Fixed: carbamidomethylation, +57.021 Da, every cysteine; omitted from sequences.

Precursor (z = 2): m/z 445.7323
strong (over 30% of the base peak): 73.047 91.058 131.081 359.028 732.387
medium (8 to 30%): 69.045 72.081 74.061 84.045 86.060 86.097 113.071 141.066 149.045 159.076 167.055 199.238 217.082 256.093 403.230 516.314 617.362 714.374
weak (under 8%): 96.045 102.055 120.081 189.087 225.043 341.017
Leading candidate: GTDTLREV
How sure: very strong, 99%
Other contenders: none close
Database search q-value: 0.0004
Neutral mass: 889.450 Da
Cleavage: one end was not made by the enzyme
Interpreted peaks:
72.081  imm. V
74.061  imm. T
84.045  imm. E-H2O
86.097  imm. L/I
102.055  imm. E
131.081  a2
141.066  b2-H2O
159.076  b2
256.093  b3-H2O
403.230  y3
516.314  y4
617.362  y5
714.374  y6-H2O
732.387  y6

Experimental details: The sample was obtained from Homo sapiens. The sample: material: neutrophil extracellular trap proteins (nuclease-released); treatment: PMA (phorbol 12-myristate 13-acetate); dose: 50 nM; time: 4 h stimulation; medium: RPMI 1640 with 2% human AB serum. The peptides result from digestion with trypsin. Instrument of acquisition: Q Exactive.